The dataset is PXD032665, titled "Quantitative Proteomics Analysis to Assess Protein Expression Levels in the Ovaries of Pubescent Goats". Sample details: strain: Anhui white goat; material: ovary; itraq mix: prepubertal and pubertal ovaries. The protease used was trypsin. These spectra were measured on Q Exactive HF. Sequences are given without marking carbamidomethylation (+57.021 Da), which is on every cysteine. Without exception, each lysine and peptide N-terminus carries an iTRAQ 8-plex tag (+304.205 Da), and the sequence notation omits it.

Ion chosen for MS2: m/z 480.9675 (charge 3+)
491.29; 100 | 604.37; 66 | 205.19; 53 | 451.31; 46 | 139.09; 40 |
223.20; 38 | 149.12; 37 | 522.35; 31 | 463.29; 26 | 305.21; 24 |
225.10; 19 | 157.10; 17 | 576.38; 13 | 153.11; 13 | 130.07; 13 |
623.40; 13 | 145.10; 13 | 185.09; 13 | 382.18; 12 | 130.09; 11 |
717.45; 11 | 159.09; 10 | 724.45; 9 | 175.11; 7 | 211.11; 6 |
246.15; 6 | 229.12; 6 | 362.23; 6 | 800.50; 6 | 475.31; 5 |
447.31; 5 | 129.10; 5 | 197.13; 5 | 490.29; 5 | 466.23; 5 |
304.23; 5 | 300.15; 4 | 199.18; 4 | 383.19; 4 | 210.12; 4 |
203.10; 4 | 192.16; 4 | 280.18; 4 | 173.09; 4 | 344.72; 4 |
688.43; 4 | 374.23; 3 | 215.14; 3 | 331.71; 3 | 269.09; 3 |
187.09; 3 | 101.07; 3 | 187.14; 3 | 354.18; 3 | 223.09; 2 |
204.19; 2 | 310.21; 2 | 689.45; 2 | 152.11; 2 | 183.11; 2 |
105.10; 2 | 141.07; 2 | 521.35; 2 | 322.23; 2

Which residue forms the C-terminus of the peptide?
Lysine, written K.

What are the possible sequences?
WLLTTAK
How sure: highly likely
Competing matches: none close

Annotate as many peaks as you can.
145.10	TA-CO internal
159.09	imm. W
173.09	TA internal
451.31	y1+
463.29	a1+
491.29	b1+
522.35	y2+
576.38	a2+
604.37	b2+
623.40	y3+
689.45	a3+
717.45	b3+
724.45	y4+
800.50	b4-H2O+

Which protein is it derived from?
Haptoglobin (A0A8C2PHJ0), residues 276 to 282; it is shared, with other genes numbering 7.